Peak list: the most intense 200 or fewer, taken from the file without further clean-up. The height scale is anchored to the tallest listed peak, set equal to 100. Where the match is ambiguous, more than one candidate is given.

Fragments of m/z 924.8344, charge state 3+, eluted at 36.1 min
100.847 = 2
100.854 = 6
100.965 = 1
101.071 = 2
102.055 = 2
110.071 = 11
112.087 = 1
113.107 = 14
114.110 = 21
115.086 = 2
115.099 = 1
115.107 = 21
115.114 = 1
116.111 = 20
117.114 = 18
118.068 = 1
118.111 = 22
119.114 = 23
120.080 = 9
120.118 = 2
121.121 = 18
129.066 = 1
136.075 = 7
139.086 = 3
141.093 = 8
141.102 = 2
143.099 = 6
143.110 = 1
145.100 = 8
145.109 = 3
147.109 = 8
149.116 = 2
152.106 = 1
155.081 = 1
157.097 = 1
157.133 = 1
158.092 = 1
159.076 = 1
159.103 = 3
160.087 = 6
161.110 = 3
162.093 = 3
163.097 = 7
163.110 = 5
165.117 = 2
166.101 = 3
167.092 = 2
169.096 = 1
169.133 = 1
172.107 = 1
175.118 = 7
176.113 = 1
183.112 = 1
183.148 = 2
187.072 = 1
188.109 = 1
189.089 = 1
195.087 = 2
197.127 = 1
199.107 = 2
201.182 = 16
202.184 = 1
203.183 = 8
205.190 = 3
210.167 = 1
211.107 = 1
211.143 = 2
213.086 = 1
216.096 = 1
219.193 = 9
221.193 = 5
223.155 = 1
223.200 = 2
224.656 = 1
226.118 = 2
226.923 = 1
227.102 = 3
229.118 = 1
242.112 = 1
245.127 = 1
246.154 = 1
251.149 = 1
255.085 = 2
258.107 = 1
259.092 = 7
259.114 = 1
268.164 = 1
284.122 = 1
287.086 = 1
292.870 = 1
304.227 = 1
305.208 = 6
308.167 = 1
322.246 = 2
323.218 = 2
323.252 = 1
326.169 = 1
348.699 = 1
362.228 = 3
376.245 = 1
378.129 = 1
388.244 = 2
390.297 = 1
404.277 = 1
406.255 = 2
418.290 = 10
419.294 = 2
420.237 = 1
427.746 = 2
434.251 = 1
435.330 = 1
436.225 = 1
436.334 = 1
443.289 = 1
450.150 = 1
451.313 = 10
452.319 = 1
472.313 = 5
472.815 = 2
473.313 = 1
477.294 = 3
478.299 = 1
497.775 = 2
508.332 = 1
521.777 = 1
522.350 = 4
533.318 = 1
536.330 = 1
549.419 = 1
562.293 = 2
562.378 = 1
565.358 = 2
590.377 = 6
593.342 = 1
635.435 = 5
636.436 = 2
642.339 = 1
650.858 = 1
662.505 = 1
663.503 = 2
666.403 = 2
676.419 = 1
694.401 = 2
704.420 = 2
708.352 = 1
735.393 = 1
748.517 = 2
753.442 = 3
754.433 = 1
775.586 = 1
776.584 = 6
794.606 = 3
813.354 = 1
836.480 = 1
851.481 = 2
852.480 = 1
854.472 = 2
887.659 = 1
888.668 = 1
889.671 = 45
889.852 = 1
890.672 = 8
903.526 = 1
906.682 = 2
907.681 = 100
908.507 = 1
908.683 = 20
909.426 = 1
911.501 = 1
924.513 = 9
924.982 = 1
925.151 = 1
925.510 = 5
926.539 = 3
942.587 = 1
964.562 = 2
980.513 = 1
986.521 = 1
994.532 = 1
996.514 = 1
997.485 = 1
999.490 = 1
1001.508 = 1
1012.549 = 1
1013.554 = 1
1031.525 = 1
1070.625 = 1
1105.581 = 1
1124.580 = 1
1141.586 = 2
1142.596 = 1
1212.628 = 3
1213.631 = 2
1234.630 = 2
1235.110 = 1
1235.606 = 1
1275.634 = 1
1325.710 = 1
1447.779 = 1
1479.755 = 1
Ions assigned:
| m/z | ion |
|---|---|
| 451.313 | y1 |
| 522.350 | y2 |
| 635.435 | y3 |
| 748.517 | y4 |
| 443.289 | y5++ |
| 942.587 | y6 |
| 593.342 | y9++ |
| 650.858 | y10++ |
| 1447.779 | y11 |
| 406.255 | b1 |
| 477.294 | b2 |
| 590.377 | b3 |
| 753.442 | b4 |
| 854.472 | b5 |
| 911.501 | b6 |
| 1012.549 | b7 |
| 1141.586 | b8 |
| 1212.628 | b9 |
| 1325.710 | b10 |
| 642.339 | y10-NH3++ |
| 1001.508 | y17-H2O++ |
| 836.480 | b5-H2O |
| 994.532 | b7-H2O |
| 562.378 | a3 |
| 102.055 | Imm-E |
| 110.071 | Imm-H |
| 136.075 | Imm-Y |
| 305.208 | tag ion |
| 113.107 | tag reporter |
| 114.110 | tag reporter |
| 115.107 | tag reporter |
| 115.114 | tag reporter |
| 116.111 | tag reporter |
| 117.114 | tag reporter |
| 118.111 | tag reporter |
| 119.114 | tag reporter |
| 120.118 | tag reporter |
| 121.121 | tag reporter |
| 452.319 | y1 isotope |
| 478.299 | b2 isotope |
| 636.436 | y3 isotope |
| 1013.554 | b7 isotope |
| 1142.596 | b8 isotope |
| 1213.631 | b9 isotope |
Candidates, best first: {"(itraq8)-TAIYTGTEAIFDDGAGHILAK(itraq8)": 0.90}
Elemental formula: C111[13C]14H198N30[15N]2O38; Mass error: -5.1 ppm; Intensity explained: 34%; Bonds covered: 18 of 20; From protein: Putative methyltransferase (MAE_10110, B0JRT3); Taxon: Microcystis aeruginosa; Neutral mass: 2771.481 Da

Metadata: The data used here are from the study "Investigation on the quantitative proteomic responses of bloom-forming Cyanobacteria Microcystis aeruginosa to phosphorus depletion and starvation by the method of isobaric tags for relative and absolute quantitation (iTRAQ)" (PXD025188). The sample analysed here came from Microcystis aeruginosa. Digestion was done with trypsin. MS/MS on Q Exactive HF, fragmentation by HCD.